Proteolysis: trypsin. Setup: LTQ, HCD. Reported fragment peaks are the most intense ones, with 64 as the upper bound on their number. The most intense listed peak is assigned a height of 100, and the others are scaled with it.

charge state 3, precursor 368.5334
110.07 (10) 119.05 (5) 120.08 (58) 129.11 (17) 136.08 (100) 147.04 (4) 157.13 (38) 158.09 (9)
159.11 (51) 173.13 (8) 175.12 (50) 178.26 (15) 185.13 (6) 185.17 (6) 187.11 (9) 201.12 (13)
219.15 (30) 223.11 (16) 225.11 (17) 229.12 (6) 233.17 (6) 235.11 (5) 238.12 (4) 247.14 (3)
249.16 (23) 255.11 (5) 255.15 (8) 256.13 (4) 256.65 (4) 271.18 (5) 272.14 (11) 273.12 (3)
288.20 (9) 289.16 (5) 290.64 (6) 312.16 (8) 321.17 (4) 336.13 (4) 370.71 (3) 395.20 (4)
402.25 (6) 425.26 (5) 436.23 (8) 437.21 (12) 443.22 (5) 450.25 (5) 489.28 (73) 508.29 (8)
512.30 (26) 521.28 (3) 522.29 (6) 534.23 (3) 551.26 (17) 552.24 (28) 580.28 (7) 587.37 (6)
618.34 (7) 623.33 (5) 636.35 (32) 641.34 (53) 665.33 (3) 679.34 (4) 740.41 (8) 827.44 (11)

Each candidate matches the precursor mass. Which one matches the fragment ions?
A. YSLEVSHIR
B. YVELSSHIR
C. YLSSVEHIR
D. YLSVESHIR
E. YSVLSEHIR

Answer: D

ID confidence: 99%
Assignments: 175.12 y1; 288.20 y2; 425.26 y3; 512.30 y4; 256.65 y4++; 641.34 y5; 321.17 y5++; 740.41 y6; 370.71 y6++; 827.44 y7; 158.09 y1-NH3; 271.18 y2-NH3; 623.33 y5-H2O; 312.16 y5-H2O++; 249.16 a2; 110.07 H immonium; 136.08 Y immonium